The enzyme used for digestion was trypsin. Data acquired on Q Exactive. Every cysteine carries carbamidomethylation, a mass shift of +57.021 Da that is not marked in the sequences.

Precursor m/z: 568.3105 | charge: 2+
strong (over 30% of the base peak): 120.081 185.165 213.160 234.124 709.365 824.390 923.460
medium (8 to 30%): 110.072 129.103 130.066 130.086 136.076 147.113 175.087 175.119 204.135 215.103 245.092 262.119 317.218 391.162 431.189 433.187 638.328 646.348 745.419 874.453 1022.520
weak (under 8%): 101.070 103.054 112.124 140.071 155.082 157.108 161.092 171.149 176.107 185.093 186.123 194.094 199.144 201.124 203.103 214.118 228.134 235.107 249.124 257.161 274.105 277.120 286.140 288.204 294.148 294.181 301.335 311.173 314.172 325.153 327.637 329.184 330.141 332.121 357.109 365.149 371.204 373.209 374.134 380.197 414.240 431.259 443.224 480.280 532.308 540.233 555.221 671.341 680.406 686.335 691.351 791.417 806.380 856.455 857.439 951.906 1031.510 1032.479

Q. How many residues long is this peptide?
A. 10 residues in total.

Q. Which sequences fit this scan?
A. IVVDASYNVR, probability 0.99

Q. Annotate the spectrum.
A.
| m/z | ion |
|---|---|
| 175.119 | y1+ |
| 638.328 | y5+ |
| 709.365 | y6+ |
| 824.390 | y7+ |
| 923.460 | y8+ |
| 1022.520 | y9+ |
| 213.160 | b2+ |
| 157.108 | y1-H2O+ |
| 257.161 | y2-NH3+ |
| 371.204 | y3-NH3+ |
| 691.351 | y6-H2O+ |
| 806.380 | y7-H2O+ |
| 480.280 | b5-H2O+ |
| 185.165 | a2+ |
| 171.149 | internal VV-CO |
| 186.123 | internal NV-CO |
| 199.144 | internal VV |
| 214.118 | internal NV |
| 215.103 | internal VD |
| 274.105 | internal DAS |
| 286.140 | internal VDA |
| 314.172 | internal VVD |
| 365.149 | internal SYN |
| 136.076 | immonium Y |
Apparently also in the isolation window: NFEVNTNLGK (2+, m/z 568.29): y1+ 147.113, y2+ 204.135, b2+ 262.119, y3+ 317.218, b3+ 391.162, y4+ 431.259, y5+ 532.308, y7+ 745.419